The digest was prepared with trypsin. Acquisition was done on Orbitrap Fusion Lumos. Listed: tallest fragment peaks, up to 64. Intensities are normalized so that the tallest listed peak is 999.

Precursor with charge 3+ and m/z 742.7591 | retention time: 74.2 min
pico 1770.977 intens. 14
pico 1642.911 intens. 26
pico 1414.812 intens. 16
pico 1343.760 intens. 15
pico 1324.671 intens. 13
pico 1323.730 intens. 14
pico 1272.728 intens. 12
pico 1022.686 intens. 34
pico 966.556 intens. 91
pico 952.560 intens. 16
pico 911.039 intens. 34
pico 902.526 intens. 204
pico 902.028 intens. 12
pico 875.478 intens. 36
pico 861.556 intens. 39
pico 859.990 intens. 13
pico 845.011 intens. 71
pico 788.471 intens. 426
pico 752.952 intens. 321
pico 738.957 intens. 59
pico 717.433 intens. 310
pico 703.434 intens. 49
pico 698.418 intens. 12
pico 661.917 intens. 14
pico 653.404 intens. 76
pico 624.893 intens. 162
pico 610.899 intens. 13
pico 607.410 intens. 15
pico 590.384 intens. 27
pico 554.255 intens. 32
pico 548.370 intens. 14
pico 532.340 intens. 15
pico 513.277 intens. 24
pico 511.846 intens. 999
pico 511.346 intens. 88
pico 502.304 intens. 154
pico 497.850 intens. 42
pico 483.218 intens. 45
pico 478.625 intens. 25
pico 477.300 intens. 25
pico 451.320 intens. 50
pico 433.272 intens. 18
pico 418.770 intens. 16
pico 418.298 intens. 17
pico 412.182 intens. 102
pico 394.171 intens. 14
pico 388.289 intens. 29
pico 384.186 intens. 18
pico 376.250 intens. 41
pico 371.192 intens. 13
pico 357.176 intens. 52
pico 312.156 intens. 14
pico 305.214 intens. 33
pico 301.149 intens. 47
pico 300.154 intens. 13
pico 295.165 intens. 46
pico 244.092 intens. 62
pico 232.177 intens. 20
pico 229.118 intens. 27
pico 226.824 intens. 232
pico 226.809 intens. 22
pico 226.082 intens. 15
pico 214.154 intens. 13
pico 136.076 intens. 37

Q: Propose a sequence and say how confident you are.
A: (tmtpro)-ATLK(tmtpro)PEGQAALDQLY
Assignment confidence: near certain, 99%
Could also be: none close

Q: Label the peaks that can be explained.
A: 511.846 -> b4++; 788.471 -> b10++; 752.952 -> b9++; 717.433 -> b8++; 902.526 -> b12++; 624.893 -> b6++; 412.182 -> int. PEGQ; 966.556 -> b13++; 653.404 -> b7++; 845.011 -> b11++; 244.092 -> int. DQ; 357.176 -> int. LDQ; 295.165 -> y2; 483.218 -> int. PEGQA; 376.250 -> b1; 136.076 -> imm Y; 1022.686 -> b4; 305.214 -> intact tag; 554.255 -> int. PEGQAA; 590.384 -> b3; 229.118 -> int. LD; 477.300 -> b2; 371.192 -> int. AALD; 300.154 -> int. ALD

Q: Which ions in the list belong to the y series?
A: y2.

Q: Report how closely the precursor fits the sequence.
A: The calculated m/z equals 742.7590; accordingly, the error equals +0.1 ppm.

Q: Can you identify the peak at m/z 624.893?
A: The peak at m/z 624.893 belongs to b6++, i.e. the first 6 residues (ATLKPE), charge 2+.

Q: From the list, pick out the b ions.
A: b1, b2, b3, b4, b6, b7, b8, b9, b10, b11, b12 and b13.